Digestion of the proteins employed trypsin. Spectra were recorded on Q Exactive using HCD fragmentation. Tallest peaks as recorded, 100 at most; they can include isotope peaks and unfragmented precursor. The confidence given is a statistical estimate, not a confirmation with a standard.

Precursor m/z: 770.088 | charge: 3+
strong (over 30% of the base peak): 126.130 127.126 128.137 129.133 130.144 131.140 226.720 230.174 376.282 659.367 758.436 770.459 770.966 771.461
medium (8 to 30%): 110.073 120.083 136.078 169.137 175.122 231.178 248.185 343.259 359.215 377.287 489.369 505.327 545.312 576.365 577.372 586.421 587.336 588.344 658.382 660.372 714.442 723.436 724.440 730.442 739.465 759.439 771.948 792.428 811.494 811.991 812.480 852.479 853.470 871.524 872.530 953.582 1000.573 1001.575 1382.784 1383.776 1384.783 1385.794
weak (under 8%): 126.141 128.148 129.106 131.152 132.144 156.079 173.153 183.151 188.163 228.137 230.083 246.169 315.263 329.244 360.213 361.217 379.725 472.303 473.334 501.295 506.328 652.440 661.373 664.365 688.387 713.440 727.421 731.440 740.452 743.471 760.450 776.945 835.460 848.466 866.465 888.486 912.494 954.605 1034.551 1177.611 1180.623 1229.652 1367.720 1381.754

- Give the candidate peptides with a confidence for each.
  [TMT6plex]-VSENVLEGGDNIEFAEK[TMT6plex], high

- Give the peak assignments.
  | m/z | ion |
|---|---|
| 120.083 | Imm-F |
| 126.130 | reporter |
| 127.126 | reporter |
| 128.137 | reporter |
| 129.133 | reporter |
| 130.144 | reporter |
| 131.140 | reporter |
| 131.152 | reporter |
| 132.144 | reporter M+1 |
| 230.083 | int GGD |
| 230.174 | tag ion |
| 231.178 | tag ion M+1 |
| 329.244 | b1 |
| 376.282 | y1 |
| 377.287 | y1 M+1 |
| 505.327 | y2 |
| 506.328 | y2 M+1 |
| 576.365 | y3 |
| 577.372 | y3 M+1 |
| 659.367 | b4 |
| 660.372 | b4 M+1 |
| 661.373 | b4 M+2 |
| 723.436 | y4 |
| 724.440 | y4 M+1 |
| 730.442 | a5 |
| 731.440 | a5 M+1 |
| 758.436 | b5 |
| 759.439 | b5 M+1 |
| 760.450 | b5 M+2 |
| 835.460 | y5-17 |
| 852.479 | y5 |
| 853.470 | y5 M+1 |
| 871.524 | b6 |
| 872.530 | b6 M+1 |
| 1000.573 | b7 |
| 1001.575 | b7 M+1 |
| 1177.611 | y8-17 |
| 1229.652 | b10 |

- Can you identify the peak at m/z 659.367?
  At m/z 659.367: b4, corresponding to the first 4 residues (VSEN), charge 1+.